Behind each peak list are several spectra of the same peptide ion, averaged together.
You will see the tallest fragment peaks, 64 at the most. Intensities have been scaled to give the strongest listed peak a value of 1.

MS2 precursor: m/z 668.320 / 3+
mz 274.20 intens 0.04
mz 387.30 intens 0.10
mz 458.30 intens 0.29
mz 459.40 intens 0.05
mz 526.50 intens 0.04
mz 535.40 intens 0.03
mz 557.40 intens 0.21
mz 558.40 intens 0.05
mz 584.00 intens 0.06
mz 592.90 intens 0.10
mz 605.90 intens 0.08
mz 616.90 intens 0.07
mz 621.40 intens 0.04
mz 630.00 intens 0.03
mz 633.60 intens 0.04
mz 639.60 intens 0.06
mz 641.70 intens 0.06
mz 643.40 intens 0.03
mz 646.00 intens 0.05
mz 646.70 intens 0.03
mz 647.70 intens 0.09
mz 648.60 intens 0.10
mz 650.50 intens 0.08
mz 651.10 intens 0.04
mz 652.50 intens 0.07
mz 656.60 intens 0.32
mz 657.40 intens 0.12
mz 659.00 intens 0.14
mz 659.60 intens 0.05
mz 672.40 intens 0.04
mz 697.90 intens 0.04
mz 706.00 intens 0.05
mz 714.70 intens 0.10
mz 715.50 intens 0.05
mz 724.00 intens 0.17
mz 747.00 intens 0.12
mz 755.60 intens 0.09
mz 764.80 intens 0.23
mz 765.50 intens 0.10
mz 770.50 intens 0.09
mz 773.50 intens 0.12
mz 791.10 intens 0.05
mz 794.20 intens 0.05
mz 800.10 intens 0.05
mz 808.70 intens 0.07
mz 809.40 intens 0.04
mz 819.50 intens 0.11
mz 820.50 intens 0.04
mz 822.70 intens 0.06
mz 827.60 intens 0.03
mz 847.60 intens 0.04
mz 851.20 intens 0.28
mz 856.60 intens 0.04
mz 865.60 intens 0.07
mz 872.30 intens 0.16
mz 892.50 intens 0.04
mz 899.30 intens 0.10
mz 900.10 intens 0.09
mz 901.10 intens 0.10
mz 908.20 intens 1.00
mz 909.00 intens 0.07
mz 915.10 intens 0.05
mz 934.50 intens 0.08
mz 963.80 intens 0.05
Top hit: STNGDTHLGGEDFDVALVR
Probability correct: 0.99
PTMs: none
Calculated monoisotopic mass: 2001.9392 Da
Species: Schizosaccharomyces pombe
Residues the ladder does not order: S1-T2, G4-H7, L8-E11
Fragment ions:
mz 274.20 intens 0.04 y_2
mz 387.30 intens 0.10 y_3
mz 458.30 intens 0.29 y_4
mz 459.40 intens 0.05 y_4 isotope
mz 526.50 intens 0.04 ?
mz 535.40 intens 0.03 b_11++
mz 557.40 intens 0.21 y_5
mz 558.40 intens 0.05 y_5 isotope
mz 584.00 intens 0.06 ?
mz 592.90 intens 0.10 b_12++
mz 605.90 intens 0.08 ?
mz 616.90 intens 0.07 ?
mz 621.40 intens 0.04 ?
mz 630.00 intens 0.03 ?
mz 633.60 intens 0.04 ?
mz 639.60 intens 0.06 ?
mz 641.70 intens 0.06 ?
mz 643.40 intens 0.03 ?
mz 646.00 intens 0.05 y_12++
mz 646.70 intens 0.03 ?
mz 647.70 intens 0.09 ?
mz 648.60 intens 0.10 ?
mz 650.50 intens 0.08 ?
mz 651.10 intens 0.04 ?
mz 652.50 intens 0.07 ?
mz 656.60 intens 0.32 ?
mz 657.40 intens 0.12 ?
mz 659.00 intens 0.14 ?
mz 659.60 intens 0.05 ?
mz 672.40 intens 0.04 y_6
mz 697.90 intens 0.04 ?
mz 706.00 intens 0.05 ?
mz 714.70 intens 0.10 y_13++ or b_14-H2O++
mz 715.50 intens 0.05 ?
mz 724.00 intens 0.17 b_14++
mz 747.00 intens 0.12 ?
mz 755.60 intens 0.09 ?
mz 764.80 intens 0.23 ?
mz 765.50 intens 0.10 ?
mz 770.50 intens 0.09 ?
mz 773.50 intens 0.12 b_15++
mz 791.10 intens 0.05 ?
mz 794.20 intens 0.05 ?
mz 800.10 intens 0.05 ?
mz 808.70 intens 0.07 ?
mz 809.40 intens 0.04 ?
mz 819.50 intens 0.11 y_7
mz 820.50 intens 0.04 y_7 isotope
mz 822.70 intens 0.06 ?
mz 827.60 intens 0.03 ?
mz 847.60 intens 0.04 ?
mz 851.20 intens 0.28 y_16++
mz 856.60 intens 0.04 ?
mz 865.60 intens 0.07 b_17++
mz 872.30 intens 0.16 ?
mz 892.50 intens 0.04 ?
mz 899.30 intens 0.10 ?
mz 900.10 intens 0.09 ?
mz 901.10 intens 0.10 ?
mz 908.20 intens 1.00 y_17++
mz 909.00 intens 0.07 ?
mz 915.10 intens 0.05 b_18++
mz 934.50 intens 0.08 y_8
mz 963.80 intens 0.05 ?

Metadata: The analysed material came from Schizosaccharomyces pombe. Dissociation method: CID. The fragment scans are low resolution (about ±0.5 m/z).